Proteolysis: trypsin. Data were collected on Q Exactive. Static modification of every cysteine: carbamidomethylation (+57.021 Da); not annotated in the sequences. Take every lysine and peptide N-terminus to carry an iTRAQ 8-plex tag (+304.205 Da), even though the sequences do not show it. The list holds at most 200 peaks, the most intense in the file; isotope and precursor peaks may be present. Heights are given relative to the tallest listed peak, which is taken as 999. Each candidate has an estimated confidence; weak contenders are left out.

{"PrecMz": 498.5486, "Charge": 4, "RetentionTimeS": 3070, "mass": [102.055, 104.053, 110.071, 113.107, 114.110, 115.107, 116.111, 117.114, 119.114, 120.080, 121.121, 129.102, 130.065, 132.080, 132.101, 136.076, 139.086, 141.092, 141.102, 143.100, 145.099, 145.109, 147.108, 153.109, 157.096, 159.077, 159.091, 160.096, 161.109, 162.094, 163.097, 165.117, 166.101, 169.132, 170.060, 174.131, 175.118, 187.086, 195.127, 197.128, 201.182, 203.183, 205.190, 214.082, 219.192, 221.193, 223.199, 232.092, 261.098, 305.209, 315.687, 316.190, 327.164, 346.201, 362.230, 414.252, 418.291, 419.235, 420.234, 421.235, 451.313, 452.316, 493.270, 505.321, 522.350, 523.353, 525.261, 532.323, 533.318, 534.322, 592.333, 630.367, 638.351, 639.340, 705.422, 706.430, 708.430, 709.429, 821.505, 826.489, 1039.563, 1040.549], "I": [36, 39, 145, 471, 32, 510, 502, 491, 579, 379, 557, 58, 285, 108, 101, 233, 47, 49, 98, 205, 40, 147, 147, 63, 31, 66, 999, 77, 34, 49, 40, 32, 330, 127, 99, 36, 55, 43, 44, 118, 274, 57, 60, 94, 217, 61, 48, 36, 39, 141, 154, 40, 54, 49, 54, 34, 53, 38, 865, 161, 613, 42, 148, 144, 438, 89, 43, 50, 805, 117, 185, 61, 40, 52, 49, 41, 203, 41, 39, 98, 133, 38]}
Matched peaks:
  451.313 y1 +K
  522.350 y2 +A
  708.430 y3 +W
  821.505 y4 +I
  420.234 b1 +D
  533.318 b2 +L
  630.367 b3 +P
  826.489 b5 +PV
  346.201 y3-NH3++
  1039.563 b8-H2O
  505.321 a2
  169.132 internal PV-CO
  197.128 internal PV
  232.092 internal SGS
  525.261 internal PPVSGS
  159.091 W immonium
  305.209 cleaved tag
  113.107 reporter ion
  114.110 reporter ion
  115.107 reporter ion
  116.111 reporter ion
  117.114 reporter ion
  119.114 reporter ion
  121.121 reporter ion
  160.096 W immonium iso1
  421.235 b1 iso1
  452.316 y1 iso1
  523.353 y2 iso1
  534.322 b2 iso1
  709.429 y3 iso1
Candidates:
1) DLPPVSGSIIWAK | 99%
PTMs: only the fixed ones
Calculated monoisotopic mass: 1990.1713 Da
Precursor mass error: -3.0 ppm
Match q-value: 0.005
Residues whose order the peaks leave open: P4-V5, S6-I9